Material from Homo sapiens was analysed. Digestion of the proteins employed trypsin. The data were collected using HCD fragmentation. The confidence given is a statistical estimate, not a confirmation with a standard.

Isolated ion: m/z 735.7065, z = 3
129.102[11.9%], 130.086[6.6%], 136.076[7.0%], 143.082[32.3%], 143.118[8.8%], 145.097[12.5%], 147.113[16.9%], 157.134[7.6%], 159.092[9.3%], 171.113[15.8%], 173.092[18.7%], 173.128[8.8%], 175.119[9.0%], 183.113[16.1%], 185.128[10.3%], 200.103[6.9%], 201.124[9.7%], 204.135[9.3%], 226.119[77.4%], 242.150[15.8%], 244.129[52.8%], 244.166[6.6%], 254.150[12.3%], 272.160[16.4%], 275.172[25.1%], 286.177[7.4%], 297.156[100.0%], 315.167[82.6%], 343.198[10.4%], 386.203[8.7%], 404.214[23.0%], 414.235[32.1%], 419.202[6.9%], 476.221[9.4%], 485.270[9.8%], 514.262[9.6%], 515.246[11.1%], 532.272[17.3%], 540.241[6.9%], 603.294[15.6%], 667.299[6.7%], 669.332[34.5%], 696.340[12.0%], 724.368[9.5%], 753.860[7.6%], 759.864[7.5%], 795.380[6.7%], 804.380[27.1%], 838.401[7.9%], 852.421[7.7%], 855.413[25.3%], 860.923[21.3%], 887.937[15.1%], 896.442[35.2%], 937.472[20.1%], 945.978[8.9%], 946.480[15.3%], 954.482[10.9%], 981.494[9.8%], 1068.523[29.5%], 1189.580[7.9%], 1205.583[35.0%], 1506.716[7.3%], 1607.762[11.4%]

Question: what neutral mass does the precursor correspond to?
2204.098 Da, calculated as (m/z − 1.00728) × 3.

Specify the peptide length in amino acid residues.
The peptide is 20 residues long.

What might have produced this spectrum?
[Carbamyl]-VTAVALTDSVHNVWHQEAGK
Match probability: 99%

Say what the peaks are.
129.102: y1-18, 130.086: y1-17, 143.082: b1, 143.118: int AV-28, 145.097: int TA-28, 147.113: y1, 157.134: int AL-28, 159.092: Imm-W, 171.113: int AV, 173.092: int TA, 185.128: int AL, 204.135: y2, 226.119: b2-18, 242.150: int AVA, 244.129: b2, 254.150: int TAV-18, 272.160: int TAV, 275.172: y3, 286.177: int ALT, 297.156: b3-18, 315.167: b3, 343.198: int TAVA, 386.203: y4-18, 404.214: y4, 414.235: b4, 419.202: y7-18^2+, 485.270: b5, 514.262: y5-18, 515.246: y5-17, 532.272: y5, 603.294: y10^2+, 669.332: y6, 696.340: y12^2+, 753.860: y13^2+, 795.380: y14-18^2+, 804.380: y14^2+, 855.413: y7, 860.923: y15^2+, 887.937: y16-17^2+, 896.442: y16^2+, 937.472: y17-17^2+, 945.978: y17^2+, 946.480: y17^2+ isotope, 954.482: y8, 981.494: y18^2+, 1068.523: y9, 1205.583: y10, 1506.716: y13, 1607.762: y14

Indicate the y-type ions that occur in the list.
y1, y2, y3, y4, y5, y6, y7, y8, y9, y10, y12, y13, y14, y15, y16, y17 and y18.